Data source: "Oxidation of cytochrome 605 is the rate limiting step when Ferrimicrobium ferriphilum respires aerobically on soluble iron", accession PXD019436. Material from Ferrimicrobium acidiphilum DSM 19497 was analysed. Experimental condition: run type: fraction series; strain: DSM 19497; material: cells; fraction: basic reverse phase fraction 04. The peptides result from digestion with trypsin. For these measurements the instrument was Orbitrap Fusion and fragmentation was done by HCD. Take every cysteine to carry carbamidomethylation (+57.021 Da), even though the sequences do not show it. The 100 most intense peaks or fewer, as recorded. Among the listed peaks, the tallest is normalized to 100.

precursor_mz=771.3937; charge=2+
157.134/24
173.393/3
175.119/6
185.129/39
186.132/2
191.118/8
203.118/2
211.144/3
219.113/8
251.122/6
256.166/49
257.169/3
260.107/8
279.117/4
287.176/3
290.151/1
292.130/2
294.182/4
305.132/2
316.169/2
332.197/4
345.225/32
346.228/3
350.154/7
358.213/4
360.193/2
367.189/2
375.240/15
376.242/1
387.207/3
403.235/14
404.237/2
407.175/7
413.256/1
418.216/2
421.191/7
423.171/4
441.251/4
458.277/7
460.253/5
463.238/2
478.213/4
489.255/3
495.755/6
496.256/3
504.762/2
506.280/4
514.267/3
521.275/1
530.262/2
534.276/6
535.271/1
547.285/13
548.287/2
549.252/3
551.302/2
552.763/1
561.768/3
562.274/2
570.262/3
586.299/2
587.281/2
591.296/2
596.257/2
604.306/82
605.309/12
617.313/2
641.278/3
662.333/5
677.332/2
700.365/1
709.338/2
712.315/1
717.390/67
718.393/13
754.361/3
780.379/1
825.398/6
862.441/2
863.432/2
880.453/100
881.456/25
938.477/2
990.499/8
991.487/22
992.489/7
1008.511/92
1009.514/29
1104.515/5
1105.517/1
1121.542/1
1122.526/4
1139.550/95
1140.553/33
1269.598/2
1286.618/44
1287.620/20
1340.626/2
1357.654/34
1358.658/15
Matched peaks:
175.12,y1 +R
345.23,y3 +GL
460.25,y4 +D
547.29,y5 +S
604.31,y6 +G
717.39,y7 +L
880.45,y8 +Y
1008.51,y9 +Q
504.76,y9++
1139.55,y10 +M
1286.62,y11 +F
1357.65,y12 +A
185.13,b2 +AL
256.17,b3 +A
403.24,b4 +F
534.28,b5 +M
662.33,b6 +Q
825.40,b7 +Y
938.48,b8 +L
530.26,y5-NH3
586.30,y6-H2O
587.28,y6-NH3
700.37,y7-NH3
862.44,y8-H2O
863.43,y8-NH3
990.50,y9-H2O
991.49,y9-NH3
495.76,y9-H2O++
1121.54,y10-H2O
1122.53,y10-NH3
561.77,y10-NH3++
1269.60,y11-NH3
1340.63,y12-NH3
157.13,a2
375.24,a4
506.28,a5
191.12,internal AF-CO
219.11,internal AF
251.12,internal FM-CO
260.11,internal MQ
279.12,internal FM
292.13,internal QY
332.20,internal LAF
350.15,internal AFM
407.18,internal FMQ
423.17,internal MQY
463.24,internal LAFM
478.21,internal AFMQ
186.13,b2 iso1
257.17,b3 iso1
346.23,y3 iso1
376.24,a4 iso1
404.24,b4 iso1
496.26,y9-H2O++ iso1
548.29,y5 iso1
562.27,y10-NH3++ iso1
605.31,y6 iso1
718.39,y7 iso1
881.46,y8 iso1
992.49,y9-NH3 iso1
1009.51,y9 iso1
1140.55,y10 iso1
1287.62,y11 iso1
1358.66,y12 iso1
Putative peptide: ALAFMQYLGSDGLR
Conf.: 99%
Modifications: none; Molecular formula: C69H108N18O20S; Explained intensity: 92%; Bond coverage: 11 of 13; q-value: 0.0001; Source protein: glycine dehydrogenase (aminomethyl-transferring) (gcvPB, A0A0D8FXH1); Protein positions: 353-366; Organism: Ferrimicrobium acidiphilum; Precursor neutral mass: 1540.773 Da; Stretches of unproven order: A1-L2, G12-L13